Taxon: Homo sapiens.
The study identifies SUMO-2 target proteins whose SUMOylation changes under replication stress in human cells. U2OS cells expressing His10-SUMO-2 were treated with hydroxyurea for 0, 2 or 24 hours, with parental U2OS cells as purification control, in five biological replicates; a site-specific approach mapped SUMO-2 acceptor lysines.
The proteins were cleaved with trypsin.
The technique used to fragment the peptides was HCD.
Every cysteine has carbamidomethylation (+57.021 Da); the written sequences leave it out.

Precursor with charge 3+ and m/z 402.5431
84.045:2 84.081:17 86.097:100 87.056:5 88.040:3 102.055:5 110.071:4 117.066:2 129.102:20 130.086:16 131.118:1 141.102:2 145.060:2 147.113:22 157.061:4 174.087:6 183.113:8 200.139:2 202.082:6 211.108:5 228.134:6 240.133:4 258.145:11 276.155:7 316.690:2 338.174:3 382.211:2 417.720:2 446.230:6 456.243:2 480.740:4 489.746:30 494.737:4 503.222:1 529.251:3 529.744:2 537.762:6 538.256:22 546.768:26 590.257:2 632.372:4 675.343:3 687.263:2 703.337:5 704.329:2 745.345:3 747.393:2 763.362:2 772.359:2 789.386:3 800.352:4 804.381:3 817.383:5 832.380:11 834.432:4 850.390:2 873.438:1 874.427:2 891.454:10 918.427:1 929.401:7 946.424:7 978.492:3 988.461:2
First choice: INSGSDRSIEK
Reliability: 99%
Other candidates: none in contention
PTMs: none | Formula: C48H84N16O20 | Calculated monoisotopic mass: 1204.6048 Da | Precursor mass error: +2.2 ppm | Bond coverage: 9 of 10 | Source protein: Zinc finger protein 518A (ZNF518A, Q6AHZ1) | Location: 333-343 | Organism: Homo sapiens | Precursor neutral mass: 1204.607 Da | Residues whose order the peaks leave open: R7-S8
Ion assignments:
Imm-L/I 86.097
y9++ 489.746
y10++ 546.768
y10-NH3++ 538.256
y1 147.113
y1-H2O 129.102
Imm-K-NH3 84.081
y1-NH3 130.086
y2-H2O 258.145
y8 891.454
y2 276.155
internal NS-CO 174.087
y8++ 446.230
y10-H2O++ 537.762
b2 228.134
internal NS 202.082
b2-NH3 211.108
Imm-E 102.055
Imm-N 87.056
b8 817.383
y9-H2O++ 480.740
y7 834.432
y5 632.372
b8-NH3 800.352
Imm-D 88.040
a8 789.386
y9 978.492
Imm-E-H2O 84.045
a2 200.139
internal SG 145.060
y8-NH3 874.427
y5++ 316.690
y7++ 417.720
y6 747.393
internal SG-CO 117.066
y8-H2O 873.438